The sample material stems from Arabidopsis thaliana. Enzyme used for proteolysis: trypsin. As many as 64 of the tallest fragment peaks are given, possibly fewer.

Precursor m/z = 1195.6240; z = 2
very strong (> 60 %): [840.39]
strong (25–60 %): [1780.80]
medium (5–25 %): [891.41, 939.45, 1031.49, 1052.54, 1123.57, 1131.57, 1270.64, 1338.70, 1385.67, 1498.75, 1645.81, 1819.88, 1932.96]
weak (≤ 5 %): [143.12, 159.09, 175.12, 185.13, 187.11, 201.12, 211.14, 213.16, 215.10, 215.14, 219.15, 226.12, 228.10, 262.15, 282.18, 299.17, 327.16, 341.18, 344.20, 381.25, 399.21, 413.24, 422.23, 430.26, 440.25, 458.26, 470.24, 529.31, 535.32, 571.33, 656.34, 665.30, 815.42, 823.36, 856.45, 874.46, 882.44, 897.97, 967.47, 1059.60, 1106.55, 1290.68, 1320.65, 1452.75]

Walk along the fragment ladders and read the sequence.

Taking the precursor at m/z 1195.6240 with its charge of 2+, we get a neutral mass of 2389.233 Da.

Starting from water plus a proton (19.018), the y series reads from the C-terminus:
y1 175.12: +156.10 = R
y2 262.15: +87.03 = S
y3 399.21: +137.06 = H
y4 470.24: +71.03 = A
y 840.39: +370.15 = unidentified residues
y 939.45: +99.06 = V
y 1052.54: +113.09 = L/I
y 1123.57: +71.03 = A
y 1270.64: +147.07 = F
y 1385.67: +115.03 = D
y 1498.75: +113.08 = L/I
y 1645.81: +147.06 = F
y 1819.88: +174.07 = maybe S + S
y 1932.96: +113.08 = L/I
MH+ minus the last y ion: 457.28 = unidentified residues

From a start of one proton (1.007), the b ions read from the N-terminal end:
b2 215.14: +214.13 = a gap that fits L/I + T (order open)
b 458.26: +243.12 = a gap that fits D + K, or G + W, or R + S (order open)

Sequence with mass gaps: <gap 214.13><gap 243.12>L<gap 174.07>FLDFALV<gap 370.15>AHSR. L is written for L/I.

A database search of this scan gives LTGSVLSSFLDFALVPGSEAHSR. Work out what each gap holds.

The gap of 214.13 is LT, calculated 214.132.
The gap of 243.12 is GSV, calculated 243.122.
The gap of 174.07 is SS, calculated 174.064.
The gap of 370.15 is PGSE, calculated 370.149.
Total: 2389.228 Da calculated, 2389.233 Da from the precursor.

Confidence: 0.99
Annotation:
175.12,y1
262.15,y2
399.21,y3
470.24,y4
840.39,y8
939.45,y9
1052.54,y10
1123.57,y11
1270.64,y12
1385.67,y13
1498.75,y14
1645.81,y15
1819.88,y17
1932.96,y18
215.14,b2
458.26,b5
823.36,y8-NH3
1106.55,y11-NH3
341.18,b4-H2O
440.25,b5-H2O
874.46,b9-H2O
430.26,a5
185.13,internal AL
187.11,internal SV
201.12,internal LS
213.16,internal VL
381.25,internal ALVP